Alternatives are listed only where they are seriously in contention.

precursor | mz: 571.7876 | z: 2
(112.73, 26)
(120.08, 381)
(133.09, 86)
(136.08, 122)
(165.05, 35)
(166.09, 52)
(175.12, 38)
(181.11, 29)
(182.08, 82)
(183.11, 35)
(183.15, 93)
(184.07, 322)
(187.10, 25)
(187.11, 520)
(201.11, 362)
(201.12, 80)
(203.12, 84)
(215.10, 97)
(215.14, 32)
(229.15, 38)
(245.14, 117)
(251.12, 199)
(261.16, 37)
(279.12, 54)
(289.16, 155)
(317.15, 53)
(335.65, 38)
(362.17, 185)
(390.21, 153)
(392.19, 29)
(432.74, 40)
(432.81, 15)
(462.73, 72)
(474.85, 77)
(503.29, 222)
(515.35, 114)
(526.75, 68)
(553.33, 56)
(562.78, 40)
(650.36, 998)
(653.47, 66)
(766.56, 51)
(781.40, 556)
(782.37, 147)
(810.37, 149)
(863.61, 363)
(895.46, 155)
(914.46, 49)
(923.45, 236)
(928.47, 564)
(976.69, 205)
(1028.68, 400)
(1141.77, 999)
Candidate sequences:
#1 DVFMFLTNR	0.99
PTMs: none | Elemental formula: C52H79N13O14S | Theoretical neutral mass: 1141.5590 Da | Precursor mass error: +1.4 ppm | Explained intensity: 46% | Backbone bonds with an ion: 7 of 8 | Protein match: Procollagen-lysine,2-oxoglutarate 5-dioxygenase 1 (PLOD1, Q02809) | Residues: 491-499 | Species: Homo sapiens | Measured neutral mass: 1141.561 Da | Stretches of unproven order: D1-V2
Matched peaks: 120.08 -> immonium F, 175.12 -> y1, 187.11 -> a2, 215.10 -> b2, 215.14 -> internal LT, 251.12 -> internal FM-CO, 261.16 -> internal FL, 279.12 -> internal FM, 289.16 -> y2, 362.17 -> b3, 390.21 -> y3, 503.29 -> y4, 562.78 -> precursor-H2O^2, 650.36 -> y5, 781.40 -> y6, 928.47 -> y7

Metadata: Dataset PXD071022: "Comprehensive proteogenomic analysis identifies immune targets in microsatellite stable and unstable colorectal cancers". The sample analysed here came from Homo sapiens. Recorded for this sample: material: primary tumor tissue (colon); clinical group: colorectal adenocarcinoma; extract: HLA class I peptides (W6/32 immunoprecipitation). Data were acquired on peptides that had not been treated with a protease. Mass spectrometer: Orbitrap Ascend.